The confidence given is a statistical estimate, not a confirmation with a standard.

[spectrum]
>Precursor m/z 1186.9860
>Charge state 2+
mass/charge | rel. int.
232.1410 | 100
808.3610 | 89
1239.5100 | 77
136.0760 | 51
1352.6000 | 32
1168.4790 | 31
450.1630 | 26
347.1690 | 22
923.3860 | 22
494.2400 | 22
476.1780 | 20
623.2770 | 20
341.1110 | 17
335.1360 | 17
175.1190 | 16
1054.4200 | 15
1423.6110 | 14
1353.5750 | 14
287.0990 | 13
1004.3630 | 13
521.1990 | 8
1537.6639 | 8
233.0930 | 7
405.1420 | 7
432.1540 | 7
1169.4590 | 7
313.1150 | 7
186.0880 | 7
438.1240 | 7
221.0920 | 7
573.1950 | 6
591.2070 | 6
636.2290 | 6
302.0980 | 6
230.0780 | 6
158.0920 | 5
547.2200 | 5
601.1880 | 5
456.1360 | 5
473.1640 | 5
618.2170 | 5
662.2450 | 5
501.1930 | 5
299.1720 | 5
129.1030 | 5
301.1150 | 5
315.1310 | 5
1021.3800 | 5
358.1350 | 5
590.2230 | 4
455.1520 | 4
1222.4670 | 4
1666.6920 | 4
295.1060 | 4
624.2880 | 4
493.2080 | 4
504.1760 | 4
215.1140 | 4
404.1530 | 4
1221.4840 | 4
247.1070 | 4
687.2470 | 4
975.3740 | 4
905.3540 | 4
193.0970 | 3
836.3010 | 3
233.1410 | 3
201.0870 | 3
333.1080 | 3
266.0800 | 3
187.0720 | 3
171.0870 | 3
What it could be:
#1 YGNDADAENAIANMDGQEFDGR (confidence 0.99)
Mass error: -1.6 ppm
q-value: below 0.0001
From protein: RRM domain-containing protein (NCU02736, V5IPB2)
Residues: 50-71
Species: Neurospora crassa
Marked peaks:
mz,ion
136.0760,imm(Y)
158.0920,y1-NH3
175.1190,y1
186.0880,internal-NA
187.0720,internal-DA
193.0970,a2
201.0870,internal-AE
215.1140,y2-NH3
221.0920,b2
230.0780,internal-ND
232.1410,y2
287.0990,internal-GND
299.1720,internal-NAI
301.1150,internal-NDA
302.0980,internal-DAD
315.1310,internal-AEN
335.1360,b3
347.1690,y3
358.1350,internal-GNDA
432.1540,b4-H2O
450.1630,b4
493.2080,a5
494.2400,y4
504.1760,b5-NH3
521.1990,b5
618.2170,b6-H2O
623.2770,y5
636.2290,b6
808.3610,y7
836.3010,b8
923.3860,y8
1004.3630,b10-NH3
1021.3800,b10
1054.4200,y9
1168.4790,y10
1221.4840,y11-H2O
1222.4670,y11-NH3
1239.5100,y11
1352.6000,y12
1423.6110,y13
1537.6639,y14
1666.6920,y15

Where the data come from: Organism: Neurospora crassa. Sample details: strain: FGSC 2489; genotype: wild type; medium: Vogel's salts, pre-grown on 2% sucrose; treatment: D-xylose; dose: 2 mM; time: 2 minute. Protease: trypsin. Recorded on Q Exactive.